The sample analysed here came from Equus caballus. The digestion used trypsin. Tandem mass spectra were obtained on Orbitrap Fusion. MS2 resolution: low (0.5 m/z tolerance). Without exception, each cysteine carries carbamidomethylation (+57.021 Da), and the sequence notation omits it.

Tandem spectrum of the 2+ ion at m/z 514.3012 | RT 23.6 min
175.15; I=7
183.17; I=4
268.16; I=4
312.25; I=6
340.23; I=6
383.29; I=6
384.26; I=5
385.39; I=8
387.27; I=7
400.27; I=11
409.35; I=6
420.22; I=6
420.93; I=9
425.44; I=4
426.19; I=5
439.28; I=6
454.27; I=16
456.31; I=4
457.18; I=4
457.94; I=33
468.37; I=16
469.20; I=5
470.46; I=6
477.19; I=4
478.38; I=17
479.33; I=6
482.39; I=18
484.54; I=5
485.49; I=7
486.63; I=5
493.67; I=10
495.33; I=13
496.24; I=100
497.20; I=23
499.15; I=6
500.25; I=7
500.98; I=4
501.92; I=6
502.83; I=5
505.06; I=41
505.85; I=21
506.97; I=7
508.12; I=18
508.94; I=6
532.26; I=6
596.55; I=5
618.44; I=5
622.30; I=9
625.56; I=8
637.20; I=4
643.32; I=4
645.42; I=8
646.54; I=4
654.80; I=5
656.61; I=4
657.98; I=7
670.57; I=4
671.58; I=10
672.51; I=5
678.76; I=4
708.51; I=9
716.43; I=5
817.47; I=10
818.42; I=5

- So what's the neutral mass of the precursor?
  1026.588 Da, which is the difference m/z − 1.00728 multiplied by 2.

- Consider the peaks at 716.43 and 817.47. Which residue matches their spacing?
  The residue matching the gap of 101.04 is threonine (T), residue mass 101.05.

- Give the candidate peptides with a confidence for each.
  LPTAIM[Oxidation]PLR - 0.99

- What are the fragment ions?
  y1+ 175.15; a2+ 183.17; b3+ 312.25; b4+ 383.29; y3+ 385.39; y7-H2O++ 400.27; y8++ 457.94; a5+ 468.37; b5-H2O+ 478.38; b5-H2O+ 13C 479.33; b5+ 496.24; b5+ 13C 497.20; p-H2O++ 505.06; y4+ 532.26; b6+ 643.32; y5+ 645.42; y5+ 13C 646.54; y6+ 716.43; y7+ 817.47; y7+ 13C 818.42

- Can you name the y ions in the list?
  y1, y3, y4, y5, y6, y7 and y8.